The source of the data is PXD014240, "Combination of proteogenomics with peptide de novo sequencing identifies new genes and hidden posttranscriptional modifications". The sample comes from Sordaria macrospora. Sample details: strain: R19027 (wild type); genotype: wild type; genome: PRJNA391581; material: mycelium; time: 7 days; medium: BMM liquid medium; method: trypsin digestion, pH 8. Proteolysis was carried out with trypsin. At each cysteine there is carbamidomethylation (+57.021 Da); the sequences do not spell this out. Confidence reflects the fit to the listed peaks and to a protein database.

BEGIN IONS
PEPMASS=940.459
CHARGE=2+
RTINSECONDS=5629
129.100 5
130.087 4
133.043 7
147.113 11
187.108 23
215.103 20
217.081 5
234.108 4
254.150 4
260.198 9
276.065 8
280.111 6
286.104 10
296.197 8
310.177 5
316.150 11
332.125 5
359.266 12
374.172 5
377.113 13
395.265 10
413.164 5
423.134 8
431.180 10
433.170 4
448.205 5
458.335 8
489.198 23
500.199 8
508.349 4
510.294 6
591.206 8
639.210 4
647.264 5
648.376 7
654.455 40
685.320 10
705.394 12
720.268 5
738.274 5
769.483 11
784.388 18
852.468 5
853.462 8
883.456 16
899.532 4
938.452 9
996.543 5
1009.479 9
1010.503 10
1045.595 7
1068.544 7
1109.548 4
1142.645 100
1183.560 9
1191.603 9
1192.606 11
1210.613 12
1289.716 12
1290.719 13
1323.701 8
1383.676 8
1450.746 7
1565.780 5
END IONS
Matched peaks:
147.11  y1 +K
260.20  y2 +I
359.27  y3 +V
458.34  y4 +V
654.46  y6 +PV
769.48  y7 +D
1045.60  y9 +FE
1142.65  y10 +P
1289.72  y11 +F
215.10  b2 +DV
316.15  b3 +T
431.18  b4 +D
591.21  b5 +C
738.27  b6 +F
130.09  y1-NH3
413.16  b4-H2O
720.27  b6-H2O
187.11  a2
217.08  int TD
276.07  int DC
296.20  int PVV
374.17  int PFE
377.11  int TDC
395.27  int PVVV
423.13  int DCF
489.20  int PFED
508.35  int PVVVI
685.32  int PFEDPV
133.04  immonium C(cam)
1290.72  y11 13C
Best match: DVTDCFPFEDPVVVIK
Certainty: 99%
Not ruled out: n/a
Mods: only the fixed ones; Molecular formula: C86H130N18O27S; Monoisotopic mass: 1878.9074 Da; Cleavages seen: 12 of 15; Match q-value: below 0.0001; From protein: 5'-nucleotidase (SMACR_07294, A0A8S8ZNS7); Organism: Sordaria macrospora; Neutral mass: 1878.903 Da; Stretches of unproven order: D1-V2, F8-E9, P11-V12
Probably mixed in: AYMRPYGVAVTLISLDSEFGPQLYK, charge 3, m/z 940.15; its peaks: y2 310.18, y5 648.38, y6 705.39, y7 852.47, b8 938.45, y9 1068.54, y10 1183.56, y12 1383.68